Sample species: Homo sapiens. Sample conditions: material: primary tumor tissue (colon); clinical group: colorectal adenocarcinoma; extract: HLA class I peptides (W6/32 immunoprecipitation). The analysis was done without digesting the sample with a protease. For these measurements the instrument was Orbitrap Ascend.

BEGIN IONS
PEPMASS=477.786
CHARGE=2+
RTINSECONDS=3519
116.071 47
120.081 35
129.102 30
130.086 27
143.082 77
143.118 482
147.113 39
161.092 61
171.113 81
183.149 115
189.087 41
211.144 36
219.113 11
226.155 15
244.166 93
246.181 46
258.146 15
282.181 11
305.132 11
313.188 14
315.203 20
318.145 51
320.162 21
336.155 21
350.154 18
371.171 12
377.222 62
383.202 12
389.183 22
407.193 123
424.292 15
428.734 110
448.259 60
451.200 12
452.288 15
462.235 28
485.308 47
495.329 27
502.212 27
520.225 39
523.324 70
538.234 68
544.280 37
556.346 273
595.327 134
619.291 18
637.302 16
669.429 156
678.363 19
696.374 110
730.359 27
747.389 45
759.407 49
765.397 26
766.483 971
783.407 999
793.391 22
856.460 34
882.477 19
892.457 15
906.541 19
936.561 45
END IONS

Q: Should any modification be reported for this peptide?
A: No modification to report.

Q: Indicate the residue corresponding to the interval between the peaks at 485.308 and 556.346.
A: The separation is 71.038, consistent with alanine (A) at residue mass 71.037.

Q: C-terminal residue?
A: Residue: lysine (K).

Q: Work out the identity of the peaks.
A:
y1-H2O	129.102
y1-NH3	130.086
y1	147.113
a2	161.092
b2	189.087
y2-H2O	226.155
y2	244.166
a3	258.146
internal PLA	282.181
internal AGLA	313.188
y3	315.203
internal PLAGL	452.288
y5	485.308
internal PLAGLA	523.324
y6	556.346
y7	669.429
y8	766.483

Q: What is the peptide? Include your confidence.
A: STPLAGLAPK
Match probability: 0.99
Probable second peptide in the scan: AVSTFAMVK/2 at m/z 477.26, with b2 171.113, y2 246.181, y3 377.222, y4 448.259, y5 595.327, y6 696.374, y7 783.407, y8 882.477